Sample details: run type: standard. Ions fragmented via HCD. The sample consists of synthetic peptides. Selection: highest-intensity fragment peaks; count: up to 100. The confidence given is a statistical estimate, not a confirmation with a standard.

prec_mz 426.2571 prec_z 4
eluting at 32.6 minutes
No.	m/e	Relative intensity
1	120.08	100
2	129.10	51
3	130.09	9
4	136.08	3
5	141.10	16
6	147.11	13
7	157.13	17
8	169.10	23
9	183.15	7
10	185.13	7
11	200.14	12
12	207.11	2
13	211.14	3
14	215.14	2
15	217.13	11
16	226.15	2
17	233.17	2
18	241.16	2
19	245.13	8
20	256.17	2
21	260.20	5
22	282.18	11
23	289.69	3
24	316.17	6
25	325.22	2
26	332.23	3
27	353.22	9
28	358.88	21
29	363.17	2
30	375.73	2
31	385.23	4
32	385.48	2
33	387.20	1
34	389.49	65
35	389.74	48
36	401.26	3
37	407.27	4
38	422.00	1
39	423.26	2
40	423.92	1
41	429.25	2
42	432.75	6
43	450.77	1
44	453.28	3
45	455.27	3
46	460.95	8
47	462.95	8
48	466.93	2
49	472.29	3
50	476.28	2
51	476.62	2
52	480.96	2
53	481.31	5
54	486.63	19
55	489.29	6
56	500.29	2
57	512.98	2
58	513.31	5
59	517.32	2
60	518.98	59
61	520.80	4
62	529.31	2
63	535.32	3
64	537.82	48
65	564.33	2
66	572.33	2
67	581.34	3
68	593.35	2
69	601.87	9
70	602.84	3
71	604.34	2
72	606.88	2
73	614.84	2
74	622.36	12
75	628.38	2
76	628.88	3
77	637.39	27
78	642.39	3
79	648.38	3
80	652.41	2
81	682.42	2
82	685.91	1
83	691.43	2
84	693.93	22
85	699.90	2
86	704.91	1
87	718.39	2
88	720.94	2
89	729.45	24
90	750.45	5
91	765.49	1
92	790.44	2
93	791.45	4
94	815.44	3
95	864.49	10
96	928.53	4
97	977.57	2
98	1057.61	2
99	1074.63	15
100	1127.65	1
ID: FPAIAKPINKSQFIK
ID confidence: 99%
PTMs: none | Precursor error: +0.9 ppm | Precursor neutral mass: 1700.999 Da | Order taken from the database: none
Labelled peaks:
120.08 → imm F
129.10 → y1-H2O
130.09 → y1-NH3
141.10 → PA-CO internal
147.11 → y1
157.13 → AI-CO internal
169.10 → PA internal
183.15 → PI-CO internal
185.13 → AI internal
200.14 → AK internal
211.14 → PI internal
217.13 → a2
226.15 → KP internal
245.13 → b2
256.17 → AIA internal
260.20 → y2
282.18 → PAI internal
316.17 → b3
353.22 → PAIA internal
358.88 → y9^3
363.17 → SQF internal
375.73 → y6^2
389.49 → y14^4
389.74 → y14^4 13C
401.26 → a4
407.27 → y3
422.00 → prec-NH3^4
429.25 → b4
432.75 → y7^2
453.28 → KPIN internal
462.95 → y12^3
472.29 → a5
481.31 → PAIAK internal
486.63 → y13^3
489.29 → y8^2
500.29 → b5
517.32 → y4-H2O
518.98 → y14^3
529.31 → y9-NH3^2
535.32 → y4
537.82 → y9^2
593.35 → y10-NH3^2
601.87 → y10^2
604.34 → y5-H2O
622.36 → y5
628.38 → b6
628.88 → y11-NH3^2
637.39 → y11^2
648.38 → b12^2
693.93 → y12^2
720.94 → y13-NH3^2
729.45 → y13^2
750.45 → y6
864.49 → y7
977.57 → y8
1057.61 → y9-NH3
1074.63 → y9